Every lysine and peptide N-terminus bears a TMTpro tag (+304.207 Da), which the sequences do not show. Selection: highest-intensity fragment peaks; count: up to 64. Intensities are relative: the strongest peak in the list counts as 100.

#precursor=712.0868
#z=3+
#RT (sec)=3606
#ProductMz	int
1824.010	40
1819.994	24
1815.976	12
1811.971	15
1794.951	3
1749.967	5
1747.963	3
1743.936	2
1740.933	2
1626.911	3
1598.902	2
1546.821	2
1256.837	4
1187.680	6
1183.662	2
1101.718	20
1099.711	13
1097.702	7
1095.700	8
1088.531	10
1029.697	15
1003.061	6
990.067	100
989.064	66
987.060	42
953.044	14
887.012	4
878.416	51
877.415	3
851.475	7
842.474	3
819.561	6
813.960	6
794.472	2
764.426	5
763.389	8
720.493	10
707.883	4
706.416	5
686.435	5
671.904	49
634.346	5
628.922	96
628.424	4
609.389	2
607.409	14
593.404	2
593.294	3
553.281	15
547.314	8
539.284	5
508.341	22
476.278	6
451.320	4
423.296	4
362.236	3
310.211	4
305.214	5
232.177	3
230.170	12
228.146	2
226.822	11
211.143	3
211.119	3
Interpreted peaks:
y1 451.32
y2 508.34
y3 607.41
y4 720.49
y5 819.56
y7 1029.70
y8^2 593.40
y9 1256.84
y9^2 628.92
y10^2 686.44
y12^2 794.47
y14^2 887.01
b1 362.24
b2 476.28
b3 547.31
b4 634.35
b5 763.39
b6 878.42
b8^2 553.28
b11^2 707.88
b12^2 764.43
b13 1626.91
b13^2 813.96
b14^2 842.47
b8-NH3 1088.53
b9-NH3^2 593.29
precursor-NH3^3 706.42
PIV internal 310.21
PIVL internal 423.30
intact tag 305.21
Hits:
#1 GNASEDARPIVLVGK	99%
PTMs: only the fixed ones
Calculated mass: 2133.2403 Da
Intensity explained: 40%
Cleavages seen: 13 of 14
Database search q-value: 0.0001
Observed mass: 2133.239 Da
Order not shown by the fragments: P9-I10

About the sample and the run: Proteins were subjected to digestion with trypsin. Recorded on Orbitrap Fusion Lumos.